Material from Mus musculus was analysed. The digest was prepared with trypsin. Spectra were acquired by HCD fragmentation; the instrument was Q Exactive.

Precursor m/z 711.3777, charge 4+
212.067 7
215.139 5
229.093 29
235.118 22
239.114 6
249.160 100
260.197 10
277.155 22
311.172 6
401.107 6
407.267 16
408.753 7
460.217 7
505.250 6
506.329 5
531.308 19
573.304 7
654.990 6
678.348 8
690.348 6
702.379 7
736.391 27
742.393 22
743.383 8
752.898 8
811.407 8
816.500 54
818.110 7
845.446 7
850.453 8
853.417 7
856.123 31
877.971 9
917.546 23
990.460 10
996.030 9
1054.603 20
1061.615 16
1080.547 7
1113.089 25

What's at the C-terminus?
K, that is, lysine.

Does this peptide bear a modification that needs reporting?
No, none to report.

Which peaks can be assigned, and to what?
[(260.197, "y2"), (407.267, "y3"), (506.329, "y4"), (816.500, "y7"), (408.753, "y7 2+"), (917.546, "y8"), (1054.603, "y9"), (702.379, "y11 2+"), (752.898, "y12 2+"), (877.971, "y14 2+"), (996.030, "y16 2+"), (1113.089, "y18 2+"), (742.393, "y18 3+"), (818.110, "y20 3+"), (856.123, "y21 3+"), (277.155, "b2"), (505.250, "b4"), (249.160, "a2"), (215.139, "internal LT"), (229.093, "internal NN"), (235.118, "internal PH"), (239.114, "internal HT"), (311.172, "internal PNV")]

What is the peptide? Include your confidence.
LYNNLPHHVHLTWYHTPNVVFIK
Match confidence: confident

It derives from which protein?
Pre-mRNA-processing-splicing factor 8 (Prpf8, Q99PV0), residues 319 to 341.

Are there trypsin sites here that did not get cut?
Zero missed sites.

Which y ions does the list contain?
y2, y3, y4, y7, y8, y9, y11, y12, y14, y16, y18, y20 and y21.